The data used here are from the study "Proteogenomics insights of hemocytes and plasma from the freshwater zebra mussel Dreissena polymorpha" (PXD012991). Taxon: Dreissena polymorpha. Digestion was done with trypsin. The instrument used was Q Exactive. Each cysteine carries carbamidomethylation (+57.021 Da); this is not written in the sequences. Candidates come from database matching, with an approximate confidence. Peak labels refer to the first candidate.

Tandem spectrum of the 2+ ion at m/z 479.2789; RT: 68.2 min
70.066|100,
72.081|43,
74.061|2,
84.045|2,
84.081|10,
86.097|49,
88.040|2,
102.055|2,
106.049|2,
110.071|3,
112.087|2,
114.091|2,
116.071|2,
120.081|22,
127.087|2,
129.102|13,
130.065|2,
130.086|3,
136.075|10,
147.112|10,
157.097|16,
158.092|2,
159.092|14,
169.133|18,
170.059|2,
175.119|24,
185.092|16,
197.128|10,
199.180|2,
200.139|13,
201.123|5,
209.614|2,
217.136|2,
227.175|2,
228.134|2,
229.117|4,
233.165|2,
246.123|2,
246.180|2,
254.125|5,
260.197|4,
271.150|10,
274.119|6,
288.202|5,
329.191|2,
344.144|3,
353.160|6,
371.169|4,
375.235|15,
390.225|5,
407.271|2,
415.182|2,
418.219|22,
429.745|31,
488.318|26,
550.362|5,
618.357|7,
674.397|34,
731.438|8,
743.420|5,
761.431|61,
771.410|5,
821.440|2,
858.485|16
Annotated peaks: 175.12 -> y1; 288.20 -> y2; 375.24 -> y3; 488.32 -> y4; 674.40 -> y5; 761.43 -> y6; 858.49 -> y7; 429.75 -> y7++; 197.13 -> b2; 158.09 -> y1-NH3; 329.19 -> y5-NH3++; 743.42 -> y6-H2O; 169.13 -> a2; 157.10 -> PS-CO internal; 185.09 -> PS internal; 201.12 -> LS internal; 246.12 -> SW-CO internal; 274.12 -> SW internal; 353.16 -> PSW-H2O internal; 371.17 -> PSW internal; 70.07 -> immonium P; 72.08 -> immonium V; 86.10 -> immonium L/I; 112.09 -> immonium R-NH3; 159.09 -> immonium W
Leading candidate: VPSWLSIR, probability 50% / VPSWLSLR, probability 50%
Leucine and isoleucine cannot be told apart here.
Neutral mass: 956.543 Da